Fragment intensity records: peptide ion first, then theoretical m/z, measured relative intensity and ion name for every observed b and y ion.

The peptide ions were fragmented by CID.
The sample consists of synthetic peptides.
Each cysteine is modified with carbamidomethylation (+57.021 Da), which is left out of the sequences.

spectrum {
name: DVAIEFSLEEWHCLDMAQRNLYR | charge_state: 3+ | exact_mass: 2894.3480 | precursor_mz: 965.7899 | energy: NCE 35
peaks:
286.140 | 2 "b3"
338.182 | 1 "y2"
361.209 | 1 "y5^2+"
399.224 | 3 "b4"
425.238 | 1 "y6^2+"
451.266 | 1 "y3"
526.277 | 9 "y8^2+"
528.266 | 3 "b5"
565.309 | 2 "y4"
583.790 | 1 "y9^2+"
640.332 | 2 "y10^2+"
675.335 | 3 "b6"
720.348 | 6 "y11^2+"
721.410 | 2 "y5"
728.841 | 1 "b12^2+"
762.367 | 4 "b7"
788.877 | 7 "y12^2+"
808.856 | 1 "b13^2+"
849.469 | 1 "y6"
865.398 | 4 "b14^2+"
875.451 | 1 "b8"
881.917 | 17 "y13^2+"
920.506 | 2 "y7"
922.912 | 6 "b15^2+"
946.438 | 14 "y14^2+"
988.432 | 2 "b16^2+"
1004.494 | 2 "b9"
1010.959 | 29 "y15^2+"
1023.950 | 3 "b17^2+"
1051.547 | 4 "y8"
1067.501 | 21 "y16^2+"
1111.017 | 48 "y17^2+"
1133.536 | 2 "b10"
1166.030 | 1 "b19^2+"
1166.573 | 1 "y9"
1184.552 | 60 "y18^2+"
1249.073 | 100 "y19^2+"
1279.594 | 2 "b21^2+"
1279.658 | 2 "y10"
1305.615 | 19 "y20^2+"
1319.615 | 1 "b11"
1341.134 | 17 "y21^2+"
1361.125 | 3 "b22^2+"
1390.668 | 1 "y22^2+"
1439.688 | 1 "y11"
1456.674 | 3 "b12"
1576.747 | 1 "y12"
1616.705 | 1 "b13"
1729.789 | 1 "b14"
1844.816 | 2 "b15"
1975.856 | 1 "b16"
}

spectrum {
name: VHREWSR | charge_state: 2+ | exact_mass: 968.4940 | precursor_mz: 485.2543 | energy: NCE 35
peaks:
175.119 | 45 "y1"
237.135 | 56 "b2"
262.151 | 13 "y2"
289.140 | 1 "y4^2+"
354.682 | 8 "b5^2+"
367.191 | 39 "y5^2+"
393.236 | 24 "b3"
398.198 | 17 "b6^2+"
435.720 | 64 "y6^2+"
448.230 | 100 "y3"
522.278 | 61 "b4"
577.273 | 62 "y4"
708.358 | 25 "b5"
733.374 | 10 "y5"
795.390 | 31 "b6"
870.433 | 1 "y6"
}

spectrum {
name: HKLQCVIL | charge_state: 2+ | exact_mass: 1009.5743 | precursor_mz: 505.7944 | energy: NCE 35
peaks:
245.186 | 10 "y2"
254.156 | 1 "b4^2+"
266.161 | 3 "b2"
344.254 | 1 "y3"
379.245 | 5 "b3"
383.705 | 30 "b6^2+"
437.265 | 2 "y7^2+"
440.247 | 100 "b7^2+"
632.344 | 2 "y5"
667.334 | 3 "b5"
745.428 | 2 "y6"
766.403 | 24 "b6"
873.523 | 2 "y7"
879.487 | 4 "b7"
}

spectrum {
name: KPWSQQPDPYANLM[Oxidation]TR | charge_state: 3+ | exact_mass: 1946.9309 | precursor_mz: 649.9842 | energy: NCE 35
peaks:
212.105 | 1 "y3^2+"
226.155 | 7 "b2"
250.137 | 1 "b4^2+"
268.647 | 1 "y4^2+"
276.167 | 6 "y2"
314.166 | 1 "b5^2+"
325.668 | 1 "y5^2+"
361.187 | 4 "y6^2+"
378.195 | 4 "b6^2+"
412.234 | 7 "b3"
423.202 | 12 "y3"
426.722 | 3 "b7^2+"
484.235 | 60 "b8^2+"
491.245 | 100 "y8^2+"
499.266 | 7 "b4"
532.762 | 7 "b9^2+"
536.286 | 12 "y4"
548.758 | 5 "y9^2+"
597.285 | 72 "y10^2+"
614.293 | 42 "b10^2+"
627.325 | 32 "b5"
661.314 | 6 "y11^2+"
706.833 | 9 "b12^2+"
721.366 | 39 "y6"
725.343 | 4 "y12^2+"
755.383 | 63 "b6"
763.375 | 15 "b13^2+"
768.859 | 5 "y13^2+"
836.893 | 8 "b14^2+"
852.436 | 6 "b7"
861.899 | 14 "y14^2+"
884.429 | 10 "y7"
887.417 | 8 "b15^2+"
910.425 | 12 "y15^2+"
967.463 | 59 "b8"
981.482 | 66 "y8"
1064.516 | 1 "b9"
1096.509 | 4 "y9"
1193.562 | 5 "y10"
1227.579 | 2 "b10"
1298.616 | 1 "b11"
1321.620 | 1 "y11"
1536.711 | 1 "y13"
}

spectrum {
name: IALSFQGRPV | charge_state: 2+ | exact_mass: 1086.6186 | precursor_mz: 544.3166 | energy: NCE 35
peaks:
185.128 | 11 "b2"
215.139 | 49 "y2"
298.213 | 10 "b3"
352.198 | 4 "y6^2+"
371.240 | 6 "y3"
385.245 | 12 "b4"
395.714 | 1 "y7^2+"
428.262 | 51 "y4"
437.251 | 5 "b8^2+"
452.256 | 56 "y8^2+"
485.777 | 5 "b9^2+"
487.775 | 5 "y9^2+"
532.313 | 12 "b5"
556.320 | 32 "y5"
660.372 | 21 "b6"
703.389 | 34 "y6"
717.393 | 2 "b7"
790.421 | 52 "y7"
873.494 | 100 "b8"
903.505 | 28 "y8"
974.542 | 4 "y9"
}

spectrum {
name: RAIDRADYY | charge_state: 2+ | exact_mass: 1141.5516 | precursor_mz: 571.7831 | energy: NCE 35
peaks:
182.081 | 1 "y1"
228.146 | 1 "b2"
306.682 | 4 "b5^2+"
341.230 | 2 "b3"
342.201 | 2 "b6^2+"
344.158 | 1 "y5^2+"
345.145 | 1 "y2"
399.714 | 100 "b7^2+"
456.257 | 23 "b4"
458.214 | 1 "y7^2+"
481.246 | 5 "b8^2+"
531.209 | 1 "y4"
612.358 | 1 "b5"
683.395 | 1 "b6"
687.310 | 16 "y5"
798.422 | 1 "b7"
802.337 | 1 "y6"
915.421 | 1 "y7"
986.458 | 3 "y8"
}

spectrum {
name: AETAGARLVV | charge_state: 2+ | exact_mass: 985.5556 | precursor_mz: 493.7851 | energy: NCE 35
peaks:
201.087 | 8 "b2"
217.155 | 4 "y2"
279.192 | 1 "y5^2+"
302.135 | 4 "b3"
307.703 | 1 "y6^2+"
329.169 | 1 "b7^2+"
330.239 | 1 "y3"
343.221 | 1 "y7^2+"
373.172 | 4 "b4"
385.711 | 9 "b8^2+"
393.745 | 10 "y8^2+"
430.193 | 2 "b5"
435.246 | 100 "b9^2+"
458.267 | 1 "y9^2+"
486.340 | 5 "y4"
501.230 | 1 "b6"
557.377 | 4 "y5"
614.398 | 20 "y6"
657.331 | 4 "b7"
685.436 | 8 "y7"
770.416 | 12 "b8"
786.483 | 14 "y8"
869.484 | 20 "b9"
915.526 | 1 "y9"
}

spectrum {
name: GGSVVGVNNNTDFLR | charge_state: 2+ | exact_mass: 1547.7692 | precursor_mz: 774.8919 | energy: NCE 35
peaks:
288.203 | 5 "y2"
301.151 | 6 "b4"
400.219 | 15 "b5"
435.271 | 12 "y3"
457.241 | 3 "b6"
550.298 | 10 "y4"
556.309 | 13 "b7"
575.286 | 2 "y10^2+"
624.820 | 34 "y11^2+"
651.346 | 9 "y5"
670.352 | 4 "b8"
674.354 | 6 "y12^2+"
717.870 | 2 "y13^2+"
765.389 | 20 "y6"
784.395 | 1 "b9"
879.432 | 23 "y7"
898.438 | 3 "b10"
993.475 | 86 "y8"
999.485 | 4 "b11"
1092.543 | 18 "y9"
1114.512 | 8 "b12"
1149.565 | 100 "y10"
1248.633 | 24 "y11"
1261.581 | 3 "b13"
1374.665 | 7 "b14"
}

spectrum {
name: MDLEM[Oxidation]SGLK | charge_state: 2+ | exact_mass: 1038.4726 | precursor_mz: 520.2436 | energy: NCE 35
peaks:
147.113 | 1 "y1"
247.075 | 39 "b2"
260.197 | 4 "y2"
276.147 | 1 "y5^2+"
317.218 | 4 "y3"
360.159 | 16 "b3"
397.210 | 21 "y7^2+"
404.250 | 11 "y4"
454.723 | 3 "y8^2+"
489.201 | 10 "b4"
551.286 | 29 "y5"
636.237 | 5 "b5"
680.328 | 56 "y6"
723.269 | 2 "b6"
780.290 | 1 "b7"
793.412 | 100 "y7"
893.374 | 9 "b8"
908.439 | 53 "y8"
}

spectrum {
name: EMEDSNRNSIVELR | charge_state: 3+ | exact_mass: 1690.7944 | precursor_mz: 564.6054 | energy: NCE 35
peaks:
175.119 | 1 "y1"
209.126 | 1 "y3^2+"
258.661 | 7 "y4^2+"
261.090 | 1 "b2"
288.203 | 6 "y2"
315.203 | 4 "y5^2+"
358.719 | 2 "y6^2+"
390.133 | 1 "b3"
415.740 | 1 "y7^2+"
417.246 | 17 "y3"
431.672 | 1 "b7^2+"
493.791 | 3 "y8^2+"
505.160 | 3 "b4"
516.314 | 100 "y4"
532.209 | 6 "b9^2+"
550.812 | 5 "y9^2+"
588.751 | 7 "b10^2+"
592.192 | 1 "b5"
594.328 | 8 "y10^2+"
629.398 | 23 "y5"
638.285 | 2 "b11^2+"
651.842 | 15 "y11^2+"
702.807 | 2 "b12^2+"
706.235 | 1 "b6"
716.363 | 26 "y12^2+"
716.430 | 26 "y6"
759.349 | 1 "b13^2+"
830.473 | 3 "y7"
862.336 | 1 "b7"
976.379 | 1 "b8"
1063.411 | 1 "b9"
1176.495 | 1 "b10"
1275.563 | 1 "b11"
1302.676 | 1 "y11"
}

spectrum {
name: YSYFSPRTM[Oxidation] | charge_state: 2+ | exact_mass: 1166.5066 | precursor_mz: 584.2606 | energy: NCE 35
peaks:
166.053 | 1 "y1"
251.103 | 14 "b2"
267.101 | 1 "y2"
304.147 | 1 "y5^2+"
377.681 | 1 "y6^2+"
414.166 | 13 "b3"
423.202 | 4 "y3"
451.214 | 2 "b7^2+"
459.213 | 28 "y7^2+"
501.738 | 1 "b8^2+"
502.729 | 4 "y8^2+"
520.255 | 82 "y4"
561.234 | 19 "b4"
607.287 | 100 "y5"
648.266 | 11 "b5"
745.319 | 1 "b6"
754.355 | 69 "y6"
901.420 | 2 "b7"
917.419 | 35 "y7"
1002.468 | 2 "b8"
1004.451 | 6 "y8"
}